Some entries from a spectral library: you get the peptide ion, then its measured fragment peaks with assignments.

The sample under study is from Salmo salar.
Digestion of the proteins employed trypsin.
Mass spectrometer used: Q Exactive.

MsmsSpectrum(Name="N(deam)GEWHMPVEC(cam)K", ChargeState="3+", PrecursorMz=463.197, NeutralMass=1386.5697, moz=[159.0914, 169.1333, 173.0556, 193.1089, 197.1283, 207.1125, 210.0251, 223.1069, 235.0087, 269.1064, 289.1320, 296.1508, 301.1874, 302.0966, 307.1442, 316.6568, 324.1452, 359.0279, 418.1748, 430.0874, 435.1778, 436.1846, 450.7065, 453.1880, 455.1856, 482.2173, 510.2088, 535.2523, 563.2657, 607.2257, 625.2354, 632.3063, 641.2408, 690.3667, 694.3047, 745.3358, 756.2757, 763.3464, 780.3530, 809.3335, 837.3760, 900.4063, 966.4149], rel_int=[48, 22, 20, 19, 16, 34, 62, 19, 30, 31, 12, 11, 11, 12, 79, 10, 39, 66, 53, 14, 19, 37, 14, 18, 20, 23, 16, 26, 10, 10, 27, 100, 12, 16, 12, 3, 3, 35, 3, 4, 2, 11, 3], annotation=["W immonium", "int PV-CO", "b2", "", "int PV", "", "", "", "", "int HM", "y2-H2O", "int WH-CO", "", "b3", "y2", "y5^2", "int WH", "", "y3-H2O", "", "int EWH-H2O", "y3", "y7^2", "int EWH", "int WHM", "", "int GEWH", "y4", "", "b5-H2O", "b5", "y5", "", "", "", "y6-H2O", "b6", "y6", "", "", "", "y7", ""])
How sure: firm, 98%

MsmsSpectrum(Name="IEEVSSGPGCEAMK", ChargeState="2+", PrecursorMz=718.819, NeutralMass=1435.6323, moz=[178.0525, 201.1239, 210.0249, 215.1387, 243.1334, 259.0918, 301.1149, 307.1432, 349.1893, 358.1596, 372.1759, 387.1288, 418.1768, 427.1847, 478.2291, 503.2870, 537.2677, 540.2854, 584.2106, 606.2121, 614.3108, 632.3083, 654.3882, 686.3000, 735.3127, 792.3350, 816.3876, 866.4416, 869.3796, 879.3680, 882.4138, 948.3862, 966.3978, 1065.4597, 1073.5337, 1194.5096], rel_int=[20, 20, 100, 56, 90, 17, 7, 30, 5, 13, 54, 5, 7, 3, 4, 4, 4, 5, 3, 4, 4, 27, 22, 4, 35, 34, 5, 6, 4, 28, 4, 5, 54, 16, 5, 12], annotation=["", "", "", "a2", "b2", "int EE", "", "", "y3", "int EEV", "b3", "int PGCE", "", "", "y4", "", "", "", "", "", "", "", "", "", "y7", "y8", "", "", "", "y9", "", "y10-H2O", "y10", "y11", "", "y12"])
How sure: firm, 99%

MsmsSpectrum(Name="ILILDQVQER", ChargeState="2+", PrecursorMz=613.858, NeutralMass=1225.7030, moz=[175.1187, 191.1176, 199.1803, 210.0249, 219.1126, 227.1750, 275.1737, 295.2385, 304.1616, 333.1763, 340.2591, 357.1760, 392.1820, 415.1921, 432.2192, 456.2446, 522.3066, 531.2876, 541.3224, 641.3376, 642.3265, 659.3451, 680.2532, 705.3741, 706.3710, 757.3459, 774.3734, 779.3045, 870.4216, 887.4561, 894.3311, 924.4280, 934.3810, 1000.5410, 1007.4131, 1113.6193, 1114.6188], rel_int=[29, 38, 100, 29, 14, 96, 21, 4, 4, 9, 12, 4, 4, 5, 13, 3, 4, 12, 3, 4, 11, 63, 3, 5, 6, 3, 77, 17, 4, 94, 22, 15, 4, 73, 16, 4, 6], annotation=["y1", "", "a2", "", "", "b2", "", "", "y2", "", "b3", "int LDQ", "", "y3-NH3", "y3", "int LDQV", "", "y4", "", "y5-H2O", "", "y5", "", "", "", "y6-NH3", "y6", "", "y7-NH3", "y7", "", "", "", "y8", "", "y9", "y9 M+1"])
How sure: firm, 99%